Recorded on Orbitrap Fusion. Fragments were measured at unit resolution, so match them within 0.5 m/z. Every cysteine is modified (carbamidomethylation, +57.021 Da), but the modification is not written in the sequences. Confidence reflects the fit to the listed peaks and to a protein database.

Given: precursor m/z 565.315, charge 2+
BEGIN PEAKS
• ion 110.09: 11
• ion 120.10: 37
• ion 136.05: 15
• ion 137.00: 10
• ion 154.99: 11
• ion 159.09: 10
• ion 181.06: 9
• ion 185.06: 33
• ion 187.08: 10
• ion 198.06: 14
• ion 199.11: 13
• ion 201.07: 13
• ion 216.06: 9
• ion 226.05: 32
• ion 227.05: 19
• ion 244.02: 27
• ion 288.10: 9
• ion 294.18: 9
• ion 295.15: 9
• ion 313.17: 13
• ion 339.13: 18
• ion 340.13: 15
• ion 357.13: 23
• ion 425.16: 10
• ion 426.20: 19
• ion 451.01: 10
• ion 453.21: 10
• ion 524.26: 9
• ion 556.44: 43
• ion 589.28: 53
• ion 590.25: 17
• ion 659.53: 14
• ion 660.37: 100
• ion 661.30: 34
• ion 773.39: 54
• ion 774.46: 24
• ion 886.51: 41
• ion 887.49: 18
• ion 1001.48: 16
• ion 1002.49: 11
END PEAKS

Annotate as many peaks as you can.
185.06 y1; 313.17 y2; 426.20 y3; 589.28 y4; 660.37 y5; 773.39 y6; 886.51 y7; 1001.48 y8; 244.02 b2; 357.13 b3; 226.05 b2-H2O; 339.13 b3-H2O; 453.21 b4-NH3; 524.26 b5-NH3; 216.06 a2; 295.15 y2-H2O or y4++; 556.44 prec-H2O++; 136.05 Y immonium; 590.25 y4 isotope; 661.30 y5 isotope; 774.46 y6 isotope; 887.49 y7 isotope; 1002.49 y8 isotope

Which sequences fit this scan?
{"QDLLAYLQR[+10.0083]": "very strong"}

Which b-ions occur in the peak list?
b2 and b3.

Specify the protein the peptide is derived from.
Catenin alpha-1 (CTNNA1, P35221), residues 774 to 782 (not unique: other genes encoding it, 1).

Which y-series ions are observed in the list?
y1, y2, y3, y4, y5, y6, y7 and y8.